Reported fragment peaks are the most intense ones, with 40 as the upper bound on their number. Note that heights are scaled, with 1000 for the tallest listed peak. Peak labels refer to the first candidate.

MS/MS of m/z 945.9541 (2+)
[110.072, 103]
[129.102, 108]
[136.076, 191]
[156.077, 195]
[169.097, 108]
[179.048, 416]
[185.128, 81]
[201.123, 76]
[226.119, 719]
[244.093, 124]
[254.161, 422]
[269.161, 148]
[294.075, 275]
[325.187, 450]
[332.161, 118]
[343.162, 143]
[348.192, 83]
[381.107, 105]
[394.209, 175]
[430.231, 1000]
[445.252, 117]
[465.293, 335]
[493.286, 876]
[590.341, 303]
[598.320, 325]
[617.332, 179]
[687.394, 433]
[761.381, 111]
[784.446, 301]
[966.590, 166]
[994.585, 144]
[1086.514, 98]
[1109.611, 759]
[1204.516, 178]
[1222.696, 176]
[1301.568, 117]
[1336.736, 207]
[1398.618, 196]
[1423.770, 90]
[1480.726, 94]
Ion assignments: 169.097 int. PA; 179.048 y1; 254.161 b2; 294.075 y2; 343.162 int. DLN; 381.107 y3; 465.293 a5; 493.286 b5; 590.341 b6; 617.332 int. PPPPID; 687.394 b7; 784.446 b8; 966.590 a10; 994.585 b10; 1109.611 b11; 1204.516 y11; 1222.696 b12; 1301.568 y12; 1336.736 b13; 1398.618 y13; 1423.770 b14
Best match: PRPAAPPPPIDLNSSSDC[Carbamidomethyl], 99%
Modifications: carbamidomethylation on C18 | Molecular formula: C80H127N23O28S | Explained intensity: 58% | Precursor neutral mass: 1889.894 Da

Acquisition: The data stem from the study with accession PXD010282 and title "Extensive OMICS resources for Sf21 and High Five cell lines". Species in the dataset: Spodoptera frugiperda and Trichoplusia ni. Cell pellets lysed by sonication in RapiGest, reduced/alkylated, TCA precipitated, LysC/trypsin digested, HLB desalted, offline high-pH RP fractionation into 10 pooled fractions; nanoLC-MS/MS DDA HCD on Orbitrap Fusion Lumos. Digestion of the proteins employed trypsin. The peak lists were processed by MaxQuant, which moves fragments of known charge to their 1+ m/z.